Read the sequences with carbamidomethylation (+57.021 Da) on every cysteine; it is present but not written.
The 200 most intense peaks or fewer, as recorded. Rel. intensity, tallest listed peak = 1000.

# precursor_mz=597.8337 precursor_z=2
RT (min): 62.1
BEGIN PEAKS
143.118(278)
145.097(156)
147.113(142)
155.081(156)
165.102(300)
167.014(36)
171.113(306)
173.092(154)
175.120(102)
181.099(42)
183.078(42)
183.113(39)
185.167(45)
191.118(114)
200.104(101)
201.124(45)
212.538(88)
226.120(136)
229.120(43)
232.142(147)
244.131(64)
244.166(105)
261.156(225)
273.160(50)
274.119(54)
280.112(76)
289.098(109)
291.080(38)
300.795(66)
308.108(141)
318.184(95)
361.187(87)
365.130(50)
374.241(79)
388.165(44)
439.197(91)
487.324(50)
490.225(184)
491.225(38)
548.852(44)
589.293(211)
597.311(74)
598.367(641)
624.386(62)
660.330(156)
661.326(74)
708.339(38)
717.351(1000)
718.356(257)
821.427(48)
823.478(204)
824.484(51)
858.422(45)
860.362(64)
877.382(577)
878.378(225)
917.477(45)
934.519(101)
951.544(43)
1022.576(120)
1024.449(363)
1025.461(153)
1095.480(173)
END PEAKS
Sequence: ATAQAQHLLNK - very strong, 99%
Calculated mass: 1193.6517 Da
Intensity explained: 21%
Bonds covered: 8 of 10
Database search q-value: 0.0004
Protein match: Glutathione S-transferase kappa 1 (Gstk1, P24473)
Residues: 148-158
Protein's organism: Rattus norvegicus
Precursor neutral mass: 1193.653 Da
Cleavage: one end was not made by the enzyme
Annotation: y2 = 261.156 | y7 = 823.478 | a2 = 145.097 | b2-H2O = 155.081 | b2 = 173.092 | y1 = 147.113 | b3-H2O = 226.120 | y9 = 1022.576 | b9 = 934.519 | y3 = 374.241 | b3 = 244.131 | y5 = 624.386 | y7 iso1 = 824.484 | y4 = 487.324 | b8 = 821.427 | b9-NH3 = 917.477 | y8 = 951.544 | b7 = 708.339

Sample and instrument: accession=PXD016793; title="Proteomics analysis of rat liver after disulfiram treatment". This one is from Rattus norvegicus. Recorded for this sample: strain: Sprague-Dawley; material: liver; treatment: none (standard diet alone); dose: 0 mg/kg body weight; medium: standard diet; time: 12 weeks. The protein sample was treated with trypsin for digestion. Data were collected with HCD fragmentation on Q Exactive.